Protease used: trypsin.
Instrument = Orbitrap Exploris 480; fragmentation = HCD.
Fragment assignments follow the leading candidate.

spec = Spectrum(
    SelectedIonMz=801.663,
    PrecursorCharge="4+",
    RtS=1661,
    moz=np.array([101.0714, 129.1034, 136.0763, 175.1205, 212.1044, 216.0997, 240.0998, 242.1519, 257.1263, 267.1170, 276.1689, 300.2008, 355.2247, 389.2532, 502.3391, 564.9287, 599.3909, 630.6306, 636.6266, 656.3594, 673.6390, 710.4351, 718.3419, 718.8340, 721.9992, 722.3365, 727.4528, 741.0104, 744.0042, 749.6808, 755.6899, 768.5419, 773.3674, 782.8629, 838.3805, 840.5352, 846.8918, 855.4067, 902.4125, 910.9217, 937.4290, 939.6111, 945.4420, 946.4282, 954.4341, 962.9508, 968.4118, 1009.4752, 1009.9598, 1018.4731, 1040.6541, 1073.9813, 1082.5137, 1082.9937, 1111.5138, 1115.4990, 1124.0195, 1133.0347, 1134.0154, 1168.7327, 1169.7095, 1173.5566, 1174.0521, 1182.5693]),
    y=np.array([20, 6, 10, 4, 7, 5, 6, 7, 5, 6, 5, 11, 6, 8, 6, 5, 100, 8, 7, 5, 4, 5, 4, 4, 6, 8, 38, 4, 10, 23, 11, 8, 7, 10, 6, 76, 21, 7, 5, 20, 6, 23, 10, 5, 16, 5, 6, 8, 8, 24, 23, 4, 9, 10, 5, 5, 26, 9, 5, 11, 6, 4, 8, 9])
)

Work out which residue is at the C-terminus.
R (arginine).

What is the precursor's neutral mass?
The expression (m/z − 1.00728) × 4 evaluates to 3202.623 Da.

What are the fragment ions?
| m/z | ion |
|---|---|
| 175.1205 | y1 +R |
| 276.1689 | y2 +T |
| 389.2532 | y3 +L |
| 502.3391 | y4 +L |
| 599.3909 | y5 +P |
| 300.2008 | y5^2 |
| 727.4528 | y6 +Q |
| 840.5352 | y7 +L |
| 939.6111 | y8 +V |
| 1040.6541 | y9 +T |
| 937.4290 | b7 |
| 718.3419 | b11^2 |
| 782.8629 | b12^2 +E |
| 846.8918 | b13^2 +Q |
| 564.9287 | b13^3 |
| 910.9217 | b14^2 +Q |
| 954.4341 | b15^2 +S |
| 636.6266 | b15^3 |
| 1018.4731 | b16^2 +Q |
| 1082.5137 | b17^2 +Q |
| 721.9992 | b17^3 |
| 1133.0347 | b18^2 +T |
| 755.6899 | b18^3 |
| 1182.5693 | b19^2 +V |
| 710.4351 | y6-NH3 |
| 355.2247 | y6-H2O^2 |
| 838.3805 | b13-NH3^2 |
| 902.4125 | b14-NH3^2 |
| 945.4420 | b15-H2O^2 |
| 1009.4752 | b16-H2O^2 |
| 1009.9598 | b16-NH3^2 |
| 1073.9813 | b17-NH3^2 |
| 1124.0195 | b18-H2O^2 |
| 1173.5566 | b19-H2O^2 |
| 1174.0521 | b19-NH3^2 |
| 267.1170 | a2 |
| 216.0997 | internal QS |
| 242.1519 | internal LQ |
| 257.1263 | internal QQ |
| 101.0714 | Q immonium |
| 136.0763 | Y immonium |
| 722.3365 | b17^3 M+1 |

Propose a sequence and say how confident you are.
YMEDRNKLQQEEQQSQQTVLQPLLTR
Posterior probability: 99%
Other candidates: none in contention

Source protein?
Molecular chaperone Skp (C3Y92_03375, A0A4P6HIT8, Solidesulfovibrio carbinolicus), residues 99 to 124.